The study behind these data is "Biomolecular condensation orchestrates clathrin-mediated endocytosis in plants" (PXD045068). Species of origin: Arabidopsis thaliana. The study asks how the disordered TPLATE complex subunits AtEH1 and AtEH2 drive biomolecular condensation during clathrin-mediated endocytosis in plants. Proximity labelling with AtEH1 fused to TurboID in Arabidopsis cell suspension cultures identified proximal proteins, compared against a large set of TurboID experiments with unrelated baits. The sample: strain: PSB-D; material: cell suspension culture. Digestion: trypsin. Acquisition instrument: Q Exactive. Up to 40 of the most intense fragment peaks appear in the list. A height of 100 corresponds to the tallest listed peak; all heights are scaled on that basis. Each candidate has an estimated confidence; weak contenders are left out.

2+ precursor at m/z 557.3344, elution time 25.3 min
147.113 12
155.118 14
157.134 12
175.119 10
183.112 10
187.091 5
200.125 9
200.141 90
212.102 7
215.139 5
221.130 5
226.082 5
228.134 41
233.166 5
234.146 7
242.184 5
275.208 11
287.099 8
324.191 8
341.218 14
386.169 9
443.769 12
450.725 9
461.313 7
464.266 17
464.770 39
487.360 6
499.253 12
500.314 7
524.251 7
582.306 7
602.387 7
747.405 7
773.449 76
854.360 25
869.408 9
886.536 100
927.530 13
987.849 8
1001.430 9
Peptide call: NLLGNDVIKK 99%
Mass error: -1.0 ppm
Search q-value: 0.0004
Neutral mass: 1112.654 Da
Peak annotations:
147.113 12 y1
155.118 14 ?
157.134 12 ?
175.119 10 ?
183.112 10 ?
187.091 5 ?
200.125 9 ?
200.141 90 a2
212.102 7 ?
215.139 5 ?
221.130 5 ?
226.082 5 ?
228.134 41 b2
233.166 5 ?
234.146 7 ?
242.184 5 int(IK)
275.208 11 y2
287.099 8 int(GND)
324.191 8 b3-NH3
341.218 14 b3
386.169 9 int(GNDV)
443.769 12 y8^2+
450.725 9 ?
461.313 7 ?
464.266 17 ?
464.770 39 ?
487.360 6 y4
499.253 12 ?
500.314 7 y9^2+
524.251 7 ?
582.306 7 ?
602.387 7 y5
747.405 7 ?
773.449 76 y7
854.360 25 ?
869.408 9 ?
886.536 100 y8
927.530 13 ?
987.849 8 ?
1001.430 9 ?